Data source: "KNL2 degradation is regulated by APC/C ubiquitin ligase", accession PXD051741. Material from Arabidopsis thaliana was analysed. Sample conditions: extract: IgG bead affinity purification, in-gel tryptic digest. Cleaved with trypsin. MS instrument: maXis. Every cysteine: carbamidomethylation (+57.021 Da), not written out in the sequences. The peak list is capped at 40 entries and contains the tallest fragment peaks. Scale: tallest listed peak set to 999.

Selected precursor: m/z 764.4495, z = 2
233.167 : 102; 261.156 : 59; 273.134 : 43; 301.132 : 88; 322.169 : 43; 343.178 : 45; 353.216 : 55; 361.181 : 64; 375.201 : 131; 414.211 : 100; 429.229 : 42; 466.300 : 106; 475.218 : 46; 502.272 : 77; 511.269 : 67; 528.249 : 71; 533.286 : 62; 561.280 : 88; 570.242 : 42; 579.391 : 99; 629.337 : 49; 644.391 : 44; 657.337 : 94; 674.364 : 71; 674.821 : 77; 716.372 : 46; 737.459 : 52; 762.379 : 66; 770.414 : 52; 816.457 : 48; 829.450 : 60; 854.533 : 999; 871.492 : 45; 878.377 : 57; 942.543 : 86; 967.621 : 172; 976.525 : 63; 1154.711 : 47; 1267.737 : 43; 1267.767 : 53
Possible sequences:
  LFNWLPLAALIEK, probability 0.90
Modified residues: none
Formula: C76H118N16O17
Monoisotopic mass: 1526.8861 Da
Precursor mass error: -1.1 ppm
Intensity explained: 58%
Bond coverage: 5 of 12
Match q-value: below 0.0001
Peaks accounted for: 233.167 a2, 261.156 b2, 353.216 PLAA internal, 375.201 b3, 414.211 NWL internal, 466.300 PLAAL internal, 533.286 a4, 561.280 b4, 644.391 y6, 657.337 b5-NH3, 674.364 b5, 854.533 y8, 967.621 y9, 1267.737 y11